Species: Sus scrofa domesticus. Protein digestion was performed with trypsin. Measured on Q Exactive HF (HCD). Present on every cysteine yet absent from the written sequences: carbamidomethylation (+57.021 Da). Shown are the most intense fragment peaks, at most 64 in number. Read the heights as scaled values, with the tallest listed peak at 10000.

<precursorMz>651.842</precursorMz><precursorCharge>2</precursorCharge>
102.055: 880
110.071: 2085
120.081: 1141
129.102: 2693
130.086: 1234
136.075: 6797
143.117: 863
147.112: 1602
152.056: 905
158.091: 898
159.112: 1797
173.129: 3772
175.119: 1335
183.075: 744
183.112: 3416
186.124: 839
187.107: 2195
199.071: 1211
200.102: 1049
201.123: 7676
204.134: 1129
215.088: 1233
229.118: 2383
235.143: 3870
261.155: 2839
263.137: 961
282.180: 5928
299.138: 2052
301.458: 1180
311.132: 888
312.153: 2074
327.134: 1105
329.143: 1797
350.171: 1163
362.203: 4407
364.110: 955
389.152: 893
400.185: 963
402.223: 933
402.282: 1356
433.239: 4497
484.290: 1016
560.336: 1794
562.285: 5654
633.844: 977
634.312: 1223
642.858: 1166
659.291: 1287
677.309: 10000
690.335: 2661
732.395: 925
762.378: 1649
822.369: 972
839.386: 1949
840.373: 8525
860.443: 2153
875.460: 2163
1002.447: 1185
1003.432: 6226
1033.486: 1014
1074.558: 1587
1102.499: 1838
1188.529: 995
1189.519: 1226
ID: VEAQLQEMQVK (strong, 90%)
Molecular formula: C55H95N15O19S | Monoisotopic mass: 1301.6649 Da | Share of listed intensity explained: 15% | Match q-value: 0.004 | Neutral mass: 1301.669 Da | Order not fixed by the main ion series: V1-E2, A3-Q4, Q6-V10
Fragment assignments: 201.123 a2, 129.102 y1-18, 229.118 b2, 875.460 y7, 762.378 y6, 147.112 y1, 1074.558 y9, 130.086 y1-17, 102.055 immonium E